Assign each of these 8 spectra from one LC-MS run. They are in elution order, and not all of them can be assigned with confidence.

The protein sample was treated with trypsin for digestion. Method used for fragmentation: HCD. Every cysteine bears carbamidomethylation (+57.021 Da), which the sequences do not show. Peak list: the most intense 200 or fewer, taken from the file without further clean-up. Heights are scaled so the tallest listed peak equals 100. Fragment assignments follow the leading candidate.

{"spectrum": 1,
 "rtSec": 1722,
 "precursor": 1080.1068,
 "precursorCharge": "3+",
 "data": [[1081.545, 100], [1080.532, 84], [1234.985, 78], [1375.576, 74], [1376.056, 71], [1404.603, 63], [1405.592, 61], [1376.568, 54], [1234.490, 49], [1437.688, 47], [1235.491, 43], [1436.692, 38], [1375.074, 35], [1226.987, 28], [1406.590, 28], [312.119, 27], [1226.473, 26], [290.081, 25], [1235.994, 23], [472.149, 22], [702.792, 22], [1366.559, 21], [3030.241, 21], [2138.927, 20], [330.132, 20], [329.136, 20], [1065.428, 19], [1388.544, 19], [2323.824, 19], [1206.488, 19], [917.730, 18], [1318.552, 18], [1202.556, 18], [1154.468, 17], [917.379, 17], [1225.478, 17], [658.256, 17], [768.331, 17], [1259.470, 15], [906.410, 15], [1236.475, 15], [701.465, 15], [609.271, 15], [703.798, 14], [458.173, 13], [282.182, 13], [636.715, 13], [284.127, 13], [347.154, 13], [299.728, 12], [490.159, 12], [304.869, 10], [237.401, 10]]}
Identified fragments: 768.33 y6+, 1065.43 y8+, 1404.60 y11+, 702.79 y11++, 1234.49 y21++, 1375.07 y24++, 330.13 b3+, 490.16 b4+, 658.26 b6+, 1225.48 y21-H2O++, 1366.56 y24-NH3++, 312.12 b3-H2O+, 472.15 b4-H2O+, 282.18 int. PAI, 458.17 int. AECP, 1234.99 y21++ 13C, 1235.49 y21++ 13C2, 1235.99 y21++ 13C3, 1375.58 y24++ 13C
Putative peptide: EAECPAIGSQTCGTNEEPNQCHNACFEK
Match probability: 90%
Modified residues: only the fixed ones | Neutral mass: 3237.299 Da | Order taken from the database: E1-E3, P5-A6, G8-E17, P18-Q20, C21-H22, N23-K28

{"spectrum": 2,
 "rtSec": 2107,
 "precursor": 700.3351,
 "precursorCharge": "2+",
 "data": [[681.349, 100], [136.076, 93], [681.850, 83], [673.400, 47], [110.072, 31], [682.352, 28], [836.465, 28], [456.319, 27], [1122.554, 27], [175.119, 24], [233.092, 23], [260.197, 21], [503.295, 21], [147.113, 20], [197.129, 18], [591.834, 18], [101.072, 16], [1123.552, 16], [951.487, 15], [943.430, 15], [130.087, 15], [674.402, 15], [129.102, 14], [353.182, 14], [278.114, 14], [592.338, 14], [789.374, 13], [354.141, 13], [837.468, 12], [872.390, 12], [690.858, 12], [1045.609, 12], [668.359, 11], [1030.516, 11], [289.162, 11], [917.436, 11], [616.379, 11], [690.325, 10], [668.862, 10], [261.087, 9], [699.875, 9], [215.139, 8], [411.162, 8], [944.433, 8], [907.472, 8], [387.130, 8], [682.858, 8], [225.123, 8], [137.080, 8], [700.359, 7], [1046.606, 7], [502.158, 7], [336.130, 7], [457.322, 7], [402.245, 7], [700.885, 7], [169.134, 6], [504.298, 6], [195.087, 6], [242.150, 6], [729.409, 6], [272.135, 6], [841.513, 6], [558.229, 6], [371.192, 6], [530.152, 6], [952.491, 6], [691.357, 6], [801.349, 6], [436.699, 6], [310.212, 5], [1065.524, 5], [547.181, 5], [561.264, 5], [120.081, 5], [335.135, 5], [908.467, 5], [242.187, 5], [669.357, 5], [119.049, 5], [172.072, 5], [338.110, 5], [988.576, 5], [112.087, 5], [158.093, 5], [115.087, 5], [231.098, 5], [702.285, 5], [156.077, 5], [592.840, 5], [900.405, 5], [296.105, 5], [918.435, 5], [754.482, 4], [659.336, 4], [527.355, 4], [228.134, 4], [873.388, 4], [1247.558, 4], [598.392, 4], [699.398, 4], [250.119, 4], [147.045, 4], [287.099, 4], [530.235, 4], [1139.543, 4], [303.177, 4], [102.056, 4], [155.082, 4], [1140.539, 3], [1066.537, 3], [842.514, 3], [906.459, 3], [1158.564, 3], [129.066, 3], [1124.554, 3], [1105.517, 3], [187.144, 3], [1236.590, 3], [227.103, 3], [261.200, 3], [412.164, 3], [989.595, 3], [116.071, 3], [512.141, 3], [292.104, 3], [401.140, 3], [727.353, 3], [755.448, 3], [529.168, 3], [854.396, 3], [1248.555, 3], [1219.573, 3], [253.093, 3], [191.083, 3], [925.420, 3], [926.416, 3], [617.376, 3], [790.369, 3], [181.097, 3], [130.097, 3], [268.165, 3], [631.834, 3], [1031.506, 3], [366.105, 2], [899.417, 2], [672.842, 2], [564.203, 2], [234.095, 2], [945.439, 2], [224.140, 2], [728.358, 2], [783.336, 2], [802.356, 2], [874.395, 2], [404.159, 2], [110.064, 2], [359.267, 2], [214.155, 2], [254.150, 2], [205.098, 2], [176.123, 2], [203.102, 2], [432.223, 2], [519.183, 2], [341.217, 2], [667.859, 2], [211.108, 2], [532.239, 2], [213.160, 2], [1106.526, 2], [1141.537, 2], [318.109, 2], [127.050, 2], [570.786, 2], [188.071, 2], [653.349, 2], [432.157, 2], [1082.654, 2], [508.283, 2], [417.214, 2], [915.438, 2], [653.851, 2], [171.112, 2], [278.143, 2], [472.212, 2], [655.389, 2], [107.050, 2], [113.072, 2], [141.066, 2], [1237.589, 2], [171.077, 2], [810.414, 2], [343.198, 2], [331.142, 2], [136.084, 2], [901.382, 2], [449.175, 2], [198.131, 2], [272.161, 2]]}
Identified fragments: 175.12 y1+, 289.16 y2+, 402.25 y3+, 503.30 y4+, 616.38 y5+, 673.40 y6+, 836.47 y7+, 951.49 y8+, 1065.52 y9+, 1122.55 y10+, 1236.59 y11+, 278.11 b2+, 335.14 b3+, 449.18 b4+, 564.20 b5+, 158.09 y1-NH3+, 272.14 y2-NH3+, 655.39 y6-H2O+, 1105.52 y10-NH3+, 1219.57 y11-NH3+, 261.09 b2-NH3+, 318.11 b3-NH3+, 432.16 b4-NH3+, 547.18 b5-NH3+, 250.12 a2+, 254.15 int. GLT-H2O, 272.16 int. GLT, 287.10 int. GND, 401.14 int. NGND, 112.09 imm R-NH3, 136.08 imm Y, 137.08 imm Y 13C, 176.12 y1+ 13C, 504.30 y4+ 13C, 617.38 y5+ 13C, 674.40 y6+ 13C, 837.47 y7+ 13C, 952.49 y8+ 13C, 1106.53 y10-NH3+ 13C, 1123.55 y10+ 13C, 1124.55 y10+ 13C2, 1237.59 y11+ 13C
Putative peptide: YNGNDYGLTINR
Match probability: 99%
Modified residues: none | Neutral mass: 1398.656 Da | Order taken from the database: none
Further peaks fit a co-eluting peptide: TDHGFSGVAAPVLK/2 at m/z 699.88, with 147.11 y1+, 260.20 y2+, 354.14 b3+, 359.27 y3+, 411.16 b4+, 456.32 y4+, 527.36 y5+, 558.23 b5+, 598.39 y6+, 702.29 b7+, 754.48 y8+, 801.35 b8+, 841.51 y9+, 872.39 b9+, 943.43 b10+, 1045.61 y11+, 1139.54 b12+

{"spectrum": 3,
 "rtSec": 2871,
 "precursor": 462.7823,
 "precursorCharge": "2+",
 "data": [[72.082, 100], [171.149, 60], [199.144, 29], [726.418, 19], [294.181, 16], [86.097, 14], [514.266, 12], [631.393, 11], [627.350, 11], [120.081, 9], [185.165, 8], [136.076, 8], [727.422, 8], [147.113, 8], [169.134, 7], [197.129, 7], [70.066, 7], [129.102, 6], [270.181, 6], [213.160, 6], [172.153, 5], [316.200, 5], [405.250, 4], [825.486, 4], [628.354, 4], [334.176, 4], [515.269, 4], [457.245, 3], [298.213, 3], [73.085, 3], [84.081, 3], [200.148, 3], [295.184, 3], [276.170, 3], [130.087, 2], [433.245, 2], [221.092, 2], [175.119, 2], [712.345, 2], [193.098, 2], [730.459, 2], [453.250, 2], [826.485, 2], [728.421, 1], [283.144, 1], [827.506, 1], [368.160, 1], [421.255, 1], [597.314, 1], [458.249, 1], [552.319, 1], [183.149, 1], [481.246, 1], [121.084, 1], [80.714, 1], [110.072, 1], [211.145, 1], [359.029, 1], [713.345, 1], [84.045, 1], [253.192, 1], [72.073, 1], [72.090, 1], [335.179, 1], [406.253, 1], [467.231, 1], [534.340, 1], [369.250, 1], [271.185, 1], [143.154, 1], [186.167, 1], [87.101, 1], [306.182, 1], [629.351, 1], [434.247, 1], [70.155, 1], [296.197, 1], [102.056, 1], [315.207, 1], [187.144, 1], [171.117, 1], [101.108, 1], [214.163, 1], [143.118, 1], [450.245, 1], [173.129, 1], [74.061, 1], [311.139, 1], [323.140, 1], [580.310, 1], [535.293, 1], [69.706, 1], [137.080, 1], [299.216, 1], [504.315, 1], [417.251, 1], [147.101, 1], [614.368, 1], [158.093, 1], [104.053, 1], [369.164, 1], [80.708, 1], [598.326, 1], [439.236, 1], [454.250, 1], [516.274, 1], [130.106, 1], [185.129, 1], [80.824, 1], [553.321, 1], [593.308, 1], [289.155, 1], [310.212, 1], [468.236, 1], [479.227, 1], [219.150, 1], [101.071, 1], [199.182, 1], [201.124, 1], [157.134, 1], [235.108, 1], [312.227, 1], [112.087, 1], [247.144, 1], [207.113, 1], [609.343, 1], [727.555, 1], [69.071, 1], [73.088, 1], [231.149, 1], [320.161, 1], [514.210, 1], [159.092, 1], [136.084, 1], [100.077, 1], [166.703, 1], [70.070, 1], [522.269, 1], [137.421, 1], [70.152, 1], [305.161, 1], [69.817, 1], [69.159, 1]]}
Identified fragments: 147.11 y1+, 294.18 y2+, 457.25 y3+, 514.27 y4+, 627.35 y5+, 726.42 y6+, 825.49 y7+, 199.14 b2+, 298.21 b3+, 129.10 y1-H2O+, 130.09 y1-NH3+, 276.17 y2-H2O+, 439.24 y3-H2O+, 171.15 a2+, 185.17 int. VL-CO, 193.10 int. GY-CO, 213.16 int. VL, 221.09 int. GY, 270.18 int. VLG, 283.14 int. YF-CO, 311.14 int. YF, 312.23 int. VVL, 334.18 int. LGY, 368.16 int. GYF, 369.25 int. VVLG, 433.25 int. VLGY, 481.25 int. LGYF, 72.08 imm V, 84.08 imm K-NH3, 86.10 imm L/I, 101.11 imm K, 120.08 imm F, 136.08 imm Y, 73.09 imm V 13C, 87.10 imm L/I 13C, 121.08 imm F 13C, 130.11 y1-H2O+ 13C, 137.08 imm Y 13C, 172.15 a2+ 13C, 186.17 int. VL-CO 13C, 200.15 b2+ 13C, 214.16 int. VL 13C, 271.19 int. VLG 13C, 295.18 y2+ 13C, 299.22 b3+ 13C, 335.18 int. LGY 13C, 369.16 int. GYF 13C, 434.25 int. VLGY 13C, 458.25 y3+ 13C, 515.27 y4+ 13C, 516.27 y4+ 13C2, 628.35 y5+ 13C, 727.42 y6+ 13C, 728.42 y6+ 13C2, 826.49 y7+ 13C
Putative peptide: VVVLGYFK
Match probability: 50%
Competing matches: VVVIGYFK (50%)
Mass alone cannot separate the I and L versions.
Neutral mass: 923.550 Da

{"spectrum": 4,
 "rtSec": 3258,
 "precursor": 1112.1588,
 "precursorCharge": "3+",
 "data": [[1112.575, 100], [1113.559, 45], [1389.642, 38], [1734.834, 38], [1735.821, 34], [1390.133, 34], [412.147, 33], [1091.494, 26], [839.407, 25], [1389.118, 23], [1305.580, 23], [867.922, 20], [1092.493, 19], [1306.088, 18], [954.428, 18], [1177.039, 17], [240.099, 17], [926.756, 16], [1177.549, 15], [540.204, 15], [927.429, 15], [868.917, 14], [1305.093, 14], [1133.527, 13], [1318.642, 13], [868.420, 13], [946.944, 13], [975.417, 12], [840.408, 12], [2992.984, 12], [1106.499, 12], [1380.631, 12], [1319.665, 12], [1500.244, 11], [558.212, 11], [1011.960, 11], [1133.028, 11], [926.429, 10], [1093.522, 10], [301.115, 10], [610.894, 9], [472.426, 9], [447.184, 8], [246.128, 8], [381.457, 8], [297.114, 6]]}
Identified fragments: 839.41 y7+, 954.43 y8+, 1091.49 y9+, 1318.64 y11+, 1734.83 y15+, 867.92 y15++, 946.94 y17++, 1133.03 y21++, 1305.09 y25++, 1389.12 y27++, 558.21 b5+, 1380.63 y27-NH3++, 240.10 b2-H2O+, 297.11 b3-H2O+, 412.15 b4-H2O+, 540.20 b5-H2O+, 1106.50 parent-NH3+++, 301.12 int. QGD, 840.41 y7+ 13C, 868.42 y15++ 13C, 868.92 y15++ 13C2, 1092.49 y9+ 13C, 1133.53 y21++ 13C
Putative peptide: EQGDQPAGAESGGEESAPATFQVHDGLFMTDR
Match probability: 90%
Modified residues: none | Neutral mass: 3333.455 Da | Order taken from the database: E1-Q5, P6-A7, G8-S11, G12-E15, S16-A17, P18-F21, Q22-V23, G26-R32

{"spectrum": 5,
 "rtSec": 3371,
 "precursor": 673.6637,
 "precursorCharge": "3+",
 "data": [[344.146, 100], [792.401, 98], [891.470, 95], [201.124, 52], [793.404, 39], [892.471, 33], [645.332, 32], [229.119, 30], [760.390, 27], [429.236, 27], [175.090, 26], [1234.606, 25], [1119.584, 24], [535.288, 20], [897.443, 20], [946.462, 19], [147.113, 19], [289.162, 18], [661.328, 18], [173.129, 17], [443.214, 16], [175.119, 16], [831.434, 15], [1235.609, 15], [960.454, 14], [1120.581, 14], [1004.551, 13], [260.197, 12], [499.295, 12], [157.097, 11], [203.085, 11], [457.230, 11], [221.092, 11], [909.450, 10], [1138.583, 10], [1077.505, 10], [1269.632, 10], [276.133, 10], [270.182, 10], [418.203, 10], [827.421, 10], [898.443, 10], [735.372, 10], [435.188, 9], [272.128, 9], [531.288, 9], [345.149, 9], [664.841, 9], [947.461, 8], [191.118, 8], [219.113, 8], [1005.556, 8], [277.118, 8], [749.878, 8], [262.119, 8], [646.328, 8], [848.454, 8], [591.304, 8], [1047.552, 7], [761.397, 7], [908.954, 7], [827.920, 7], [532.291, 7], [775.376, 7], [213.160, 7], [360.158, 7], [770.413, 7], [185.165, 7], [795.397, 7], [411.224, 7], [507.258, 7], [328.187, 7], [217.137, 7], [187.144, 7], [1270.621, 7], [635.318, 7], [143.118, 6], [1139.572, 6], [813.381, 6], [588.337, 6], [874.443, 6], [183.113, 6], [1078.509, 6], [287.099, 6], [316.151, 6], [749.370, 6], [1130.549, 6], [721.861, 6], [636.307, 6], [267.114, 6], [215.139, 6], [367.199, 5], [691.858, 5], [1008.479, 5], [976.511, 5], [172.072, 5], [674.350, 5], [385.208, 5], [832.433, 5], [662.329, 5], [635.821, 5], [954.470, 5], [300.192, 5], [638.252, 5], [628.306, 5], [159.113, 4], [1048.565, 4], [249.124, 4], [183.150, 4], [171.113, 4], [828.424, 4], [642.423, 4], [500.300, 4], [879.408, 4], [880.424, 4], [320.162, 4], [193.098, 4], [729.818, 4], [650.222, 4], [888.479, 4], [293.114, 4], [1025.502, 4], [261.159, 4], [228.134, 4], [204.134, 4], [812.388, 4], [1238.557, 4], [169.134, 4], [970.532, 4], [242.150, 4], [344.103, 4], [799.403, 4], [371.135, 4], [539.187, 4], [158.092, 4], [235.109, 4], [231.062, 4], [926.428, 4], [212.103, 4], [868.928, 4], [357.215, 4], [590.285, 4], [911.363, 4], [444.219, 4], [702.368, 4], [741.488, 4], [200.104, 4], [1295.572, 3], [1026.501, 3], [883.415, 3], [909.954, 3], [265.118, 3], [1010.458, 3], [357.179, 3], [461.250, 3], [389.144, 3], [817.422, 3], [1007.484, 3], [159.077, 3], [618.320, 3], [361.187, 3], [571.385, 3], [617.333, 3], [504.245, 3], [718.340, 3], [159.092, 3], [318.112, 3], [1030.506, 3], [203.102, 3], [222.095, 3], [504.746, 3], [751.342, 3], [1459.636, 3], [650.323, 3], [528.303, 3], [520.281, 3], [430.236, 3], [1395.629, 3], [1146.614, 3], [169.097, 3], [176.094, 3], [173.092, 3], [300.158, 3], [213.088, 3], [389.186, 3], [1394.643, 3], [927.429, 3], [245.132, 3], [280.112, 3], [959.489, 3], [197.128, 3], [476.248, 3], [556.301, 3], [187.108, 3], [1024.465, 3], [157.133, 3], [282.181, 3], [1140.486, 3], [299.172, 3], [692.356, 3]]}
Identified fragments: 147.11 y1+, 260.20 y2+, 588.34 y5+, 760.39 y7+, 897.44 y8+, 1025.50 y9+, 1138.58 y10+, 1269.63 y11+, 635.32 y11++, 691.86 y12++, 749.37 y13++, 827.42 y15++, 908.95 y16++, 203.09 b2+, 880.42 y8-NH3+, 1007.48 y9-H2O+, 1008.48 y9-NH3+, 504.25 y9-H2O++, 175.09 a2+, 176.09 a2+ 13C, 504.75 y9-H2O++ 13C, 635.82 y11++ 13C, 692.36 y12++ 13C, 749.88 y13++ 13C, 761.40 y7+ 13C, 827.92 y15++ 13C, 828.42 y15++ 13C2, 898.44 y8+ 13C, 909.45 y16++ 13C, 909.95 y16++ 13C2, 1026.50 y9+ 13C
Putative peptide: AMYGVDIMLQHGDNDVIK
Match probability: 90%
Modified residues: none | Neutral mass: 2017.969 Da | Order taken from the database: A1-M2, G4-V5, G12-D13, N14-V16

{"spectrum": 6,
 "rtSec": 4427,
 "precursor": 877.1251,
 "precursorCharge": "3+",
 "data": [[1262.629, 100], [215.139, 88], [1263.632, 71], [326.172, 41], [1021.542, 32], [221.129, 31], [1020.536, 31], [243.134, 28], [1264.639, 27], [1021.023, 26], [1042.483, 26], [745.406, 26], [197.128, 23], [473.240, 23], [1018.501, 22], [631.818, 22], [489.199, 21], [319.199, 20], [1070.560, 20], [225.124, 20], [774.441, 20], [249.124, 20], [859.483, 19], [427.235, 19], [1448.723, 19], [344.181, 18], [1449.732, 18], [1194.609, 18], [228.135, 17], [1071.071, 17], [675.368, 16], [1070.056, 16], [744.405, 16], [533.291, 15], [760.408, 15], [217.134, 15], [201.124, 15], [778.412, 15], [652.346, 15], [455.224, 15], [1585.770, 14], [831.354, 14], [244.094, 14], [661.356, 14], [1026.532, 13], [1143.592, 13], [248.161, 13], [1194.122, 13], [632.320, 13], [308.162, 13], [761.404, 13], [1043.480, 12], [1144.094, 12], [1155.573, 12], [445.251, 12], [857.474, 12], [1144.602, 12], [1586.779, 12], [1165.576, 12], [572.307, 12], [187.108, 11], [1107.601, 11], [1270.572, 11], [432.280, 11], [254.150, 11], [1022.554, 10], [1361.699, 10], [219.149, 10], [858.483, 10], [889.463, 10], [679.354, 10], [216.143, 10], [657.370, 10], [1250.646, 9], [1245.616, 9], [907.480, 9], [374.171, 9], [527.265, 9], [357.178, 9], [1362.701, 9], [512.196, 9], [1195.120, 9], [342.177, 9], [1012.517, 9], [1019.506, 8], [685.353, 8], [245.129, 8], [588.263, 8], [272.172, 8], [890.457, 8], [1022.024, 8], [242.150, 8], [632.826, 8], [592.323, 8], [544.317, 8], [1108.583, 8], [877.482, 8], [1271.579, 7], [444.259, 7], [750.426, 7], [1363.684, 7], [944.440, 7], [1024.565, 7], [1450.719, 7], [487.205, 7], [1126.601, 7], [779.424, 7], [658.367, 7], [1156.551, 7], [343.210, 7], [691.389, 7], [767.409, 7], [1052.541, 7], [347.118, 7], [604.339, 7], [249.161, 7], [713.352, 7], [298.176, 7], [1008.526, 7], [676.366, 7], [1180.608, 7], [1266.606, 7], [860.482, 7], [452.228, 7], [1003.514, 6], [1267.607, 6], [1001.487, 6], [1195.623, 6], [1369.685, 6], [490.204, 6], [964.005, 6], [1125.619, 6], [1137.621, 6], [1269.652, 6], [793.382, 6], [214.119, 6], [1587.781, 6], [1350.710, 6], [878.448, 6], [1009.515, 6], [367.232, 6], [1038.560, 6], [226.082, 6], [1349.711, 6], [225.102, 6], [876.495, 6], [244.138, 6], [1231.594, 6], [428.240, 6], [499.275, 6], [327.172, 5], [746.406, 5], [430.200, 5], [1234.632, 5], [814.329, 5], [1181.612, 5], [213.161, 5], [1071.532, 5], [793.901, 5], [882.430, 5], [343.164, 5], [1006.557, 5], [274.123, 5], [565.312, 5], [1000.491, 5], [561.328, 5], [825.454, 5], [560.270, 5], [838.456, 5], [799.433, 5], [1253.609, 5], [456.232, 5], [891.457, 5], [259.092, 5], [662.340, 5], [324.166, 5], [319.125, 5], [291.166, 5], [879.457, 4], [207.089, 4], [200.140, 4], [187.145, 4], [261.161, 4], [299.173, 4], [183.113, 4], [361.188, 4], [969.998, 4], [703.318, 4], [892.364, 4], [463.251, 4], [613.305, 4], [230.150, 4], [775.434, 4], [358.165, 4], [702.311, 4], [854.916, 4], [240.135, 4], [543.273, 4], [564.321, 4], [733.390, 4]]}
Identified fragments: 248.16 y2+, 319.20 y3+, 432.28 y4+, 561.33 y5+, 675.37 y6+, 774.44 y7+, 889.46 y8+, 1018.50 y9+, 1165.58 y10+, 1262.63 y11+, 631.82 y11++, 1361.70 y12+, 1448.72 y13+, 1585.77 y14+, 1020.54 y18++, 1070.06 y19++, 1143.59 y20++, 1194.12 y21++, 1250.65 y22++, 243.13 b2+, 344.18 b3+, 230.15 y2-H2O+, 1000.49 y9-H2O+, 1001.49 y9-NH3+, 1245.62 y11-NH3+, 225.12 b2-H2O+, 326.17 b3-H2O+, 473.24 b4-H2O+, 572.31 b5-H2O+, 799.43 b7-H2O+, 1349.71 b12-H2O+, 1350.71 b12-NH3+, 215.14 a2+, 187.11 int. SV, 197.13 int. VP, 200.14 int. NL-CO, 214.12 int. VN, 217.13 int. PF-CO, 221.13 int. TF-CO, 226.08 int. NE-H2O, 228.14 int. NL, 244.09 int. NE, 245.13 int. PF, 249.12 int. TF, 324.17 int. HSV, 342.18 int. NLN, 343.16 int. VNE, 357.18 int. NEI, 361.19 int. FVN, 374.17 int. PFE, 452.23 int. NLHS, 489.20 int. PFED, 588.26 int. PFEDV, 702.31 int. PFEDVN, 216.14 a2+ 13C, 244.14 b2+ 13C, 327.17 b3-H2O+ 13C, 490.20 int. PFED 13C, 632.32 y11++ 13C, 632.83 y11++ 13C2, 676.37 y6+ 13C, 1019.51 y9+ 13C, 1070.56 y19++ 13C, 1071.07 y19++ 13C2, 1144.09 y20++ 13C, 1144.60 y20++ 13C2, 1263.63 y11+ 13C, 1264.64 y11+ 13C2, 1362.70 y12+ 13C, 1449.73 y13+ 13C, 1586.78 y14+ 13C, 1587.78 y14+ 13C2
Putative peptide: ELTFVNLNLHSVPFEDVNEIATK
Match probability: 99%
Modified residues: none | Neutral mass: 2628.353 Da | Order taken from the database: N6-L9, T22-K23

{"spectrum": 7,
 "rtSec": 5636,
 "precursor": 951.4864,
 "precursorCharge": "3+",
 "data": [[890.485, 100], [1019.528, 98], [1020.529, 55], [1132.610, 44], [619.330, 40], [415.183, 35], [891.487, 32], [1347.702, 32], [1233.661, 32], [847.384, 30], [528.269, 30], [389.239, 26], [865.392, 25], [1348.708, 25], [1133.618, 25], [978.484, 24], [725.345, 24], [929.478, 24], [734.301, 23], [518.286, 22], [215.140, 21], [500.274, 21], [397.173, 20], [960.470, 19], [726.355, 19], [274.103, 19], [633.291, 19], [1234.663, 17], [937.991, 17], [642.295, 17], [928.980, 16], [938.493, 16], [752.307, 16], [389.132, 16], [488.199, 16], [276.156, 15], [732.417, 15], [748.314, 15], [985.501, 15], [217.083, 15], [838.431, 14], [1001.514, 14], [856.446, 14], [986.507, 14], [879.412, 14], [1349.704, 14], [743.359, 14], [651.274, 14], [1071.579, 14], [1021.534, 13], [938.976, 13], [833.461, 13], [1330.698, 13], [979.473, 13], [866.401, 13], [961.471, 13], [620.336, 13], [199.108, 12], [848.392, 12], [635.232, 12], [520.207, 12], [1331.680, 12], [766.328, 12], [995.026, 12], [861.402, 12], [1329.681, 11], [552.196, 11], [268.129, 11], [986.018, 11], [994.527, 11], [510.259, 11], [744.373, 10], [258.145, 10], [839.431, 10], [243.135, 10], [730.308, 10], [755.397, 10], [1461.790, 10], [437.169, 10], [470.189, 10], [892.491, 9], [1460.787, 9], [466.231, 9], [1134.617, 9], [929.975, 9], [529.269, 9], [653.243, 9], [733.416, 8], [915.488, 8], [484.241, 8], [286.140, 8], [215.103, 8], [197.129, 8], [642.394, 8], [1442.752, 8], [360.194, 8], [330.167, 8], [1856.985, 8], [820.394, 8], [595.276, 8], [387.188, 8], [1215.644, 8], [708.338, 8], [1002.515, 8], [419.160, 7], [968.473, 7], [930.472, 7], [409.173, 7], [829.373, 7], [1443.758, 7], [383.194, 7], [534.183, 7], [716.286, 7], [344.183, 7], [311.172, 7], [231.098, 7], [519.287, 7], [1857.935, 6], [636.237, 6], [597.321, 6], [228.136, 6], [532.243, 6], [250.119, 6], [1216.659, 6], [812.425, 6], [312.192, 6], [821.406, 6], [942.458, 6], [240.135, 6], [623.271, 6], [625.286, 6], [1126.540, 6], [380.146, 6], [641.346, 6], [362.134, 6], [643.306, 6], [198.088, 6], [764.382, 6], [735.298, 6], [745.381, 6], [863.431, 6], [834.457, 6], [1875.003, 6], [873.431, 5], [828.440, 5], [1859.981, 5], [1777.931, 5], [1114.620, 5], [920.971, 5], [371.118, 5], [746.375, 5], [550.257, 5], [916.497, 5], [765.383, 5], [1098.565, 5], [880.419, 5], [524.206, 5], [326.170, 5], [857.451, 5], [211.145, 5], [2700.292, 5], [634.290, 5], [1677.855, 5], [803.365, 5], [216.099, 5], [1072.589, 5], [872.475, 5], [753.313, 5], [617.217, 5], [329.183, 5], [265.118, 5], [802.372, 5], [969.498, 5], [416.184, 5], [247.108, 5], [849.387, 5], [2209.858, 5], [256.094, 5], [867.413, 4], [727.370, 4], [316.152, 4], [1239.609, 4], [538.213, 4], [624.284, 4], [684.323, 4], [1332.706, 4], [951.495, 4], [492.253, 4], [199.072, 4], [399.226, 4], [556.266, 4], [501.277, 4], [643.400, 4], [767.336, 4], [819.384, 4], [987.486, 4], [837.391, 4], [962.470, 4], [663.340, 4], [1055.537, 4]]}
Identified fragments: 276.16 y2+, 389.24 y3+, 518.29 y4+, 619.33 y5+, 732.42 y6+, 833.46 y7+, 890.49 y8+, 1019.53 y9+, 1132.61 y10+, 1233.66 y11+, 1347.70 y12+, 1460.79 y13+, 937.99 y17++, 994.53 y18++, 215.10 b2+, 316.15 b3+, 488.20 b5+, 752.31 b7+, 865.39 b8+, 978.48 b9+, 258.15 y2-H2O+, 500.27 y4-H2O+, 872.48 y8-H2O+, 1001.51 y9-H2O+, 1215.64 y11-H2O+, 1329.68 y12-H2O+, 1857.94 y17-NH3+, 928.98 y17-H2O++, 929.48 y17-NH3++, 986.02 y18-NH3++, 470.19 b5-H2O+, 734.30 b7-H2O+, 847.38 b8-H2O+, 960.47 b9-H2O+, 197.13 int. TI-H2O, 198.09 int. NT-H2O, 199.07 int. DT-H2O, 199.11 int. PT, 211.15 int. LP, 215.14 int. TI, 216.10 int. NT, 217.08 int. DT, 228.14 int. LN, 231.10 int. TE, 243.14 int. EL, 247.11 int. YT-H2O, 256.09 int. DTG-H2O, 265.12 int. YT, 268.13 int. PTS-H2O, 274.10 int. DTG, 286.14 int. PTS, 311.17 int. LNT-H2O, 312.19 int. LPT, 326.17 int. TLE-H2O, 329.18 int. LNT, 330.17 int. SEL, 344.18 int. TLE, 362.13 int. DYT-H2O, 380.15 int. DYT, 389.13 int. DTGD, 399.23 int. LPTS, 415.18 int. PTSE, 437.17 int. TGDY, 528.27 int. PTSEL, 416.18 int. PTSE 13C, 501.28 y4-H2O+ 13C, 519.29 y4+ 13C, 529.27 int. PTSEL 13C, 620.34 y5+ 13C, 733.42 y6+ 13C, 735.30 b7-H2O+ 13C, 753.31 b7+ 13C, 834.46 y7+ 13C, 848.39 b8-H2O+ 13C, 866.40 b8+ 13C, 891.49 y8+ 13C, 892.49 y8+ 13C2, 929.98 y17-NH3++ 13C, 930.47 y17-NH3++ 13C2, 938.49 y17++ 13C, 961.47 b9-H2O+ 13C, 962.47 b9-H2O+ 13C2, 995.03 y18++ 13C, 1002.52 y9-H2O+ 13C, 1020.53 y9+ 13C, 1021.53 y9+ 13C2, 1133.62 y10+ 13C, 1134.62 y10+ 13C2, 1234.66 y11+ 13C, 1348.71 y12+ 13C, 1349.70 y12+ 13C2, 1461.79 y13+ 13C
Putative peptide: VDTGDYTILPTSELNTLEGTLTELEK
Match probability: 99%
Modified residues: none | Neutral mass: 2851.437 Da | Order taken from the database: V1-D2, G4-D5, Y6-T7, P10-E13, E25-K26

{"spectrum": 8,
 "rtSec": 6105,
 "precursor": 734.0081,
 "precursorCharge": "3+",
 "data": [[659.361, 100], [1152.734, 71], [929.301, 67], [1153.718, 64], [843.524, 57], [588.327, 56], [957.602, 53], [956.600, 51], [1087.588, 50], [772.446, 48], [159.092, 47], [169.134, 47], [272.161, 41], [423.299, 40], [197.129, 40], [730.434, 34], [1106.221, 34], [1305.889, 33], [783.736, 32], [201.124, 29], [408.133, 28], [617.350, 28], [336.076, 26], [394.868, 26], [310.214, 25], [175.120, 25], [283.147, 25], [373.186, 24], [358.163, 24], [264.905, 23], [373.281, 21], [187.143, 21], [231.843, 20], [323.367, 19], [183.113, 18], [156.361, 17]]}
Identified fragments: 175.12 y1+, 588.33 y4+, 659.36 y5+, 772.45 y6+, 1087.59 y9+, 929.30 b7+, 272.16 int. LAS, 159.09 imm W
Putative peptide: MM[Oxidation]EDYENLASDLLAWINR
Match probability: 55%
Competing matches: M[Oxidation]MEDYENLASDLLAWINR (35%)
The peaks do not settle the modification site.
Neutral mass: 2199.002 Da